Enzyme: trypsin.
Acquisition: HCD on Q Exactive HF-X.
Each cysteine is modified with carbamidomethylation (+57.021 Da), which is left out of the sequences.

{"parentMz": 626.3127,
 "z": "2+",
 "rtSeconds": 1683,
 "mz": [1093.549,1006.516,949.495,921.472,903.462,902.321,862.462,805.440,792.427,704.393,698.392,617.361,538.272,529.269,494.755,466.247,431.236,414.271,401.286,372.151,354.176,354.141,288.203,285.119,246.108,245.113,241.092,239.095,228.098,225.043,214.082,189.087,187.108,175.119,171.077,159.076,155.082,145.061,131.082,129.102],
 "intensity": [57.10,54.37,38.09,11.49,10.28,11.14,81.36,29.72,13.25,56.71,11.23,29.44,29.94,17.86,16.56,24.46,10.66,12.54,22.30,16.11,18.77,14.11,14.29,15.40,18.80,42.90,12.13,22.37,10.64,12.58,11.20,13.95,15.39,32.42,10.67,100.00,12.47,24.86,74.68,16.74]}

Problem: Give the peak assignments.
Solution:
175.12: y1 +R
288.20: y2 +L
401.29: y3 +I
617.36: y5 +SE
704.39: y6 +S
805.44: y7 +T
862.46: y8 +G
949.50: y9 +S
1006.52: y10 +G
1093.55: y11 +S
159.08: b2 +SA
246.11: b3 +S
466.25: y9-H2O^2
494.76: y10-H2O^2
538.27: y11-H2O^2
228.10: b3-H2O
285.12: b4-H2O
372.15: b5-H2O
131.08: a2
145.06: int SG
171.08: int TS-H2O
189.09: int TS

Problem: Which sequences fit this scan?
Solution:
1. SASGSGTSSEILR [99%]

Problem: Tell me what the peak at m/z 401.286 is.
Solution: The signal at m/z 401.286 is annotated y3: the last 3 residues (ILR), charge 1+.

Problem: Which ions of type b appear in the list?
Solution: b2 and b3.

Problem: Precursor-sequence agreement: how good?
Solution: The error is +0.5 ppm relative to the theoretical m/z of 626.3124.